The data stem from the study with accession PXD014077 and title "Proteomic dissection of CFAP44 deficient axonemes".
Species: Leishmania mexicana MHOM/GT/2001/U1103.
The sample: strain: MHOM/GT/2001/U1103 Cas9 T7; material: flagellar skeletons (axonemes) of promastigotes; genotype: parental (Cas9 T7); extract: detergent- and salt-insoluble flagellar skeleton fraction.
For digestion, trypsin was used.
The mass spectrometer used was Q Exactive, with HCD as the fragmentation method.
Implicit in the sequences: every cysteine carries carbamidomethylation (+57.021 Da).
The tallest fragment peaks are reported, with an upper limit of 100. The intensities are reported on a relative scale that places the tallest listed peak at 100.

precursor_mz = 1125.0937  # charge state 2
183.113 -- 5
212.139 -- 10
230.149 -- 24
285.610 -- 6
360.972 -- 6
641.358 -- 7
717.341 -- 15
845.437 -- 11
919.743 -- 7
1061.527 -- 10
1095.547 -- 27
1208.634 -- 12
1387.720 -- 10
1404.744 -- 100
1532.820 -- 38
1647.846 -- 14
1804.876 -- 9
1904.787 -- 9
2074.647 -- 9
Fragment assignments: 183.113 b2-H2O, 212.139 int TK-H2O, 230.149 int TK, 717.341 b7, 845.437 b8, 1095.547 y9, 1208.634 y10, 1387.720 y12-NH3, 1404.744 y12, 1532.820 y13, 1647.846 y14
Interpretation: VTTKGDDKPVISVQYRGEEK (very likely, 90%)
Mods: none; Formula: C97H161N27O34; Theoretical neutral mass: 2248.1699 Da; Precursor error: +1.3 ppm; Explained intensity: 80%; Cleavages seen: 5 of 19; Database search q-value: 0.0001; Taxon: Leishmania mexicana; Precursor neutral mass: 2248.173 Da